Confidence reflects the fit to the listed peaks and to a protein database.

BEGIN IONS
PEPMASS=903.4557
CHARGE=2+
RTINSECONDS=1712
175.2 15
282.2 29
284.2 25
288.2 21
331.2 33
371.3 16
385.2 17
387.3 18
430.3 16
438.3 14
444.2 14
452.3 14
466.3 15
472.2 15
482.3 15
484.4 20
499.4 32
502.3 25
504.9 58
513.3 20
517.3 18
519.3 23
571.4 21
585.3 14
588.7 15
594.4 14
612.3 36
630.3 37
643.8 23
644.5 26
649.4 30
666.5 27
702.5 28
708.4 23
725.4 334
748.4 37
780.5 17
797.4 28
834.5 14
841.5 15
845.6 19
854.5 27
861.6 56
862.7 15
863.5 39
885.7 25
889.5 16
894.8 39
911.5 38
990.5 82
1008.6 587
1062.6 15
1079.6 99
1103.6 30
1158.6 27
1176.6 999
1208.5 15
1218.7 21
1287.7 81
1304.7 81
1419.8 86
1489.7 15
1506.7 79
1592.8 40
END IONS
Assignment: LSVSDQPAPGEPGPGEIR, 0.99
Modifications: none
Chemical formula: C77H124N22O28
Precursor error: +0.7 ppm
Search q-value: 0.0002
Residues the ladder does not order: L1-V3, P12-G13, P14-E16, I17-R18
Fragment ions: y2 288.2; y5 571.4; y7 725.4; y8 854.5; y9 911.5; y10 1008.6; y10^2 504.9; y11 1079.6; y12 1176.6; y13 1304.7; y14 1419.8; y15 1506.7; b4 387.3; b5 502.3; b6 630.3; y7-NH3 708.4; y10-H2O 990.5; y12-H2O 1158.6; y13-NH3 1287.7; b3-H2O 282.2; b5-H2O 484.4; b6-H2O 612.3; b13-NH3 1218.7

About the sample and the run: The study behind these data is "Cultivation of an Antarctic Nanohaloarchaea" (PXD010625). Sample details: run type: fraction series; organism: Candidatus Nanohaloarchaeum antarcticus with Halorubrum lacusprofundi (enrichment co-culture); material: cells (whole cell protein extract); extract: SDS-PAGE gel slice, in-gel trypsin digest; fraction: gel slice below 52 kDa. enzyme=trypsin. The peptides were measured on Orbitrap Fusion Lumos. Expect fragment mass errors of up to 0.5 m/z.